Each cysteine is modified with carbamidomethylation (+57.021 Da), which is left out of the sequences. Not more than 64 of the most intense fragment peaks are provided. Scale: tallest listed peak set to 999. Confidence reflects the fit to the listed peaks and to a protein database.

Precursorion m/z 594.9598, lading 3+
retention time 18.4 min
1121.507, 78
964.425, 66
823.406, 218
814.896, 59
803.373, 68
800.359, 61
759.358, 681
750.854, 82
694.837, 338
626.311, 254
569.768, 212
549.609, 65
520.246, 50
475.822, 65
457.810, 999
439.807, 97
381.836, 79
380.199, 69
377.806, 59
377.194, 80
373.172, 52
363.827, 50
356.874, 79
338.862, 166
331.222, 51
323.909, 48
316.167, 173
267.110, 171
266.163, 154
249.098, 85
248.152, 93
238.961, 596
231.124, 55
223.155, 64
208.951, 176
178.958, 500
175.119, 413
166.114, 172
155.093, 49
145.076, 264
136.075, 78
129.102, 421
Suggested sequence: HKEHISAYGEGNERR, probability 0.99
Modified residues: none
Precursor mass error: +1.0 ppm
Share of listed intensity explained: 44%
Backbone bonds with an ion: 8 of 14
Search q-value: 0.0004
Assigned peaks:
- 759.358: y(13)(2+)
- 175.119: y(1)
- 694.837: y(12)(2+)
- 626.311: y(11)(2+)
- 823.406: y(14)(2+)
- 569.768: y(10)(2+)
- 316.167: y(5)(2+)
- 166.114: y(2)(2+)
- 267.110: int. EH
- 266.163: b(2)
- 248.152: b(2)-H2O
- 249.098: int. EH-H2O
- 377.194: b(3)-H2O
- 136.075: immonium Y
- 1121.507: y(10)-NH3
- 800.359: y(7)-NH3
- 814.896: y(14)-NH3(2+)
- 331.222: y(2)

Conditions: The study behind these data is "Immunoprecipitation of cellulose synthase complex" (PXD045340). Sample origin: Arabidopsis thaliana. Experimental condition: material: seedlings; genotype: expressing LTi6b-GFP; treatment: control bait LTi6b-GFP; time: 10 days old; extract: GFP-Trap immunoprecipitation, on-bead trypsin digest. The protease here was trypsin. Instrument: Q Exactive (fragmentation by HCD).